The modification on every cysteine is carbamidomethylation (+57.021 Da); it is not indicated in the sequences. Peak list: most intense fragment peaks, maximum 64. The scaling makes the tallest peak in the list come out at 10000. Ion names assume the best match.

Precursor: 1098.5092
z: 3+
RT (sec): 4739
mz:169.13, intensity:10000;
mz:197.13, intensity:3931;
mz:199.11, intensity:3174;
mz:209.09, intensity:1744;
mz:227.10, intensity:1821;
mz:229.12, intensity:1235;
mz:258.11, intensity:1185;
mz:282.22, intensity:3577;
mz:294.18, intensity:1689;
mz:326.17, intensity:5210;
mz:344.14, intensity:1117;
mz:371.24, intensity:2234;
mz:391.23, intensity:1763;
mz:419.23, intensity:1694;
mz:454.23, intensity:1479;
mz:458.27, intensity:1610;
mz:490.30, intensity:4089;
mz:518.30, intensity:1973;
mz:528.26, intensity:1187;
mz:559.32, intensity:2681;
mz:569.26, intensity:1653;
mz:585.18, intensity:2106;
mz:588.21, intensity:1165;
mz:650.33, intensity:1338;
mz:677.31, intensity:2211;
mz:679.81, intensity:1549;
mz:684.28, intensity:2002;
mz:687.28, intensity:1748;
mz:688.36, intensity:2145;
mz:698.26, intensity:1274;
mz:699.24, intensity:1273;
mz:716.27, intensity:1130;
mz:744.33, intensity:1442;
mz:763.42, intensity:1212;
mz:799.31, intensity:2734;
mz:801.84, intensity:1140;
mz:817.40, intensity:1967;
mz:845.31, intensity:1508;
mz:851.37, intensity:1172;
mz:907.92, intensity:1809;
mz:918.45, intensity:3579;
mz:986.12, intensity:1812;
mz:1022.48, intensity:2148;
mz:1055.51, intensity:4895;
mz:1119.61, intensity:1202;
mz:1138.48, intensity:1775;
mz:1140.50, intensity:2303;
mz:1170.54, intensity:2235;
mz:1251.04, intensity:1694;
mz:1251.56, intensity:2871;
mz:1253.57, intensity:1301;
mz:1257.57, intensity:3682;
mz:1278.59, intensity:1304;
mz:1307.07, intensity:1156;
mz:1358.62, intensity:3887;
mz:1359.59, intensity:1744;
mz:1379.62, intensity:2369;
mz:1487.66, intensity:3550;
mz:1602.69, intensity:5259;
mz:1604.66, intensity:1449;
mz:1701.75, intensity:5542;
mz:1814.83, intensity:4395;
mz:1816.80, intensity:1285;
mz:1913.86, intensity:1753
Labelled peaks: 371.24: y3 +PVR, 458.27: y4 +S, 559.32: y5 +T, 688.36: y6 +E, 817.40: y7 +E, 918.45: y8 +T, 1055.51: y9 +H, 528.26: y9++, 1170.54: y10 +D, 1257.57: y11 +S, 1358.62: y12 +T, 679.81: y12++, 1487.66: y13 +E, 744.33: y13++, 1602.69: y14 +D, 801.84: y14++, 1701.75: y15 +V, 851.37: y15++, 1814.83: y16 +I, 907.92: y16++, 1379.62: y24++, 227.10: b2 +EP, 1138.48: b10, 1251.56: b11 +I, 209.09: b2-H2O, 419.23: b4-H2O, 518.30: b5-H2O, 1359.59: b24-NH3++, 199.11: a2, 169.13: PV-CO internal, 197.13: PV internal, 229.12: VE internal, 258.11: EQ internal, 326.17: PVE internal, 344.14: DDI internal, 454.23: PVEQ internal, 569.26: PVEQD internal, 684.28: PVEQDD internal
Suggested sequence: EPLPVEQDDDIEVIVDETSDHTEETSPVR
Match probability: 99%
Molecular formula: C138H217N35O58; Calculated mass: 3292.5107 Da; Bonds covered: 18 of 28; Taxon: Homo sapiens

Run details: This one is from Homo sapiens. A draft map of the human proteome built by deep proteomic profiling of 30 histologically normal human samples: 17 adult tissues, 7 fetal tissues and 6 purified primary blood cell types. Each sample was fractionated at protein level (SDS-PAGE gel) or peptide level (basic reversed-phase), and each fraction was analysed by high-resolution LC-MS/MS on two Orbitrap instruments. Sample conditions: clinical group: histologically normal; time: adult; material: testis; extract: basic reversed-phase peptide fractionation; method: basic reversed-phase fractionation, LTQ Orbitrap Elite; fraction: 13. Cleaved with trypsin. Fragmentation was done with HCD.